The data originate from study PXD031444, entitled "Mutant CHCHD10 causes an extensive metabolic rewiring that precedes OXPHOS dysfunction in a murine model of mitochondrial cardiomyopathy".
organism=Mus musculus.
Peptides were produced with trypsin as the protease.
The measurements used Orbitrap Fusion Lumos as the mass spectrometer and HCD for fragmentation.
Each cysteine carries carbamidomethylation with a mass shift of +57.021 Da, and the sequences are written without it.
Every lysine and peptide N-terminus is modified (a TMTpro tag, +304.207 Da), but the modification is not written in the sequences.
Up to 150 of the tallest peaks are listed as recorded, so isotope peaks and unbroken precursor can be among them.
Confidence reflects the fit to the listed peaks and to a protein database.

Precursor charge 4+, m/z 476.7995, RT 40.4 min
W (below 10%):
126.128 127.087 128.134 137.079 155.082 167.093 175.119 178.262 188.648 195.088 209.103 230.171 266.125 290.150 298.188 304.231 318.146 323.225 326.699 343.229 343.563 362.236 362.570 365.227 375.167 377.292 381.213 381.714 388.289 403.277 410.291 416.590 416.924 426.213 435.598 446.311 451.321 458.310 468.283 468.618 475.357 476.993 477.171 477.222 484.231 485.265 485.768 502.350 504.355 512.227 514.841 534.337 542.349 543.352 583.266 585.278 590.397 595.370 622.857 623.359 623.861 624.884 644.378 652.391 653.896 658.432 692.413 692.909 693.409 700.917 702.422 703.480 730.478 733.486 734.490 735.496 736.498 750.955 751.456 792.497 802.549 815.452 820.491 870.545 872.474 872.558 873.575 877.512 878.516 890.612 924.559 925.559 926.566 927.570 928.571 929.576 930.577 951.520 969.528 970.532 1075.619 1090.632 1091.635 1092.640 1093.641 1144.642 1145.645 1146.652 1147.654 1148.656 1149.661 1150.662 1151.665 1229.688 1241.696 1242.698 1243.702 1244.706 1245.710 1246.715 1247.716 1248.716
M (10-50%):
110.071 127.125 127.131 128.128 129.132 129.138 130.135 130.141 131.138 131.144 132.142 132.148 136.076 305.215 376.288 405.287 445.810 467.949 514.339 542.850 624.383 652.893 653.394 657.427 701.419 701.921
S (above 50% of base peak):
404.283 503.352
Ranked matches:
- VVPGYGHAVLRK | very strong
Modified residues: only the fixed ones; Elemental formula: C76[13C]14H148N20[15N]4O20; Calculated monoisotopic mass: 1903.1653 Da; Precursor error: +1.9 ppm; Share of listed intensity explained: 80%; Cleavages seen: 9 of 11; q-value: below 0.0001; Neutral mass: 1903.169 Da
Interpreted peaks: 110.071 (imm(H)) | 126.128 (tag reporter) | 127.087 (int. PG-CO) | 127.125 (tag reporter) | 127.131 (tag reporter) | 128.128 (tag reporter) | 128.134 (tag reporter) | 129.132 (tag reporter) | 129.138 (tag reporter) | 130.135 (tag reporter) | 130.141 (tag reporter) | 131.138 (tag reporter) | 131.144 (tag reporter) | 132.142 (tag reporter) | 132.148 (tag reporter) | 136.076 (imm(Y)) | 137.079 (imm(Y) isotope) | 155.082 (int. PG) | 167.093 (int. GH-CO) | 195.088 (int. GH) | 209.103 (int. HA) | 266.125 (int. GHA) | 305.215 (tag ion) | 318.146 (int. PGY) | 343.229 (y6+++) | 343.563 (y6+++ isotope) | 362.236 (y7+++) | 362.570 (y7+++ isotope) | 375.167 (int. PGYG) | 376.288 (a1+) | 377.292 (a1+ isotope) | 404.283 (b1+) | 405.287 (b1+ isotope) | 410.291 (y4++) | 416.590 (y8+++) | 416.924 (y8+++ isotope) | 435.598 (y9+++) | 445.810 (y5++) | 446.311 (y5++ isotope) | 451.321 (y1+) | 467.949 (y10+++) | 468.283 (y10+++ isotope) | 468.618 (y10+++ 2nd isotope) | 503.352 (b2+) | 504.355 (b2+ isotope) | 512.227 (int. PGYGH) | 514.339 (y6++) | 514.841 (y6++ isotope) | 534.337 (y7-NH3++) | 542.850 (y7++) | 543.352 (y7++ isotope) | 583.266 (int. PGYGHA) | 590.397 (y2-NH3+) | 624.383 (y8++) | 624.884 (y8++ isotope) | 644.378 (y9-NH3++) | 652.893 (y9++) | 653.394 (y9++ isotope) | 653.896 (y9++ 2nd isotope) | 657.427 (b4+) | 658.432 (b4+ isotope) | 692.909 (y10-NH3++) | 693.409 (y10-NH3++ isotope) | 701.419 (y10++) | 701.921 (y10++ isotope) | 702.422 (y10++ 2nd isotope) | 703.480 (y3-NH3+) | 750.955 (y11++) | 751.456 (y11++ isotope) | 792.497 (a5+) | 802.549 (y4-NH3+) | 820.491 (b5+) | 877.512 (b6+) | 878.516 (b6+ isotope) | 890.612 (y5+)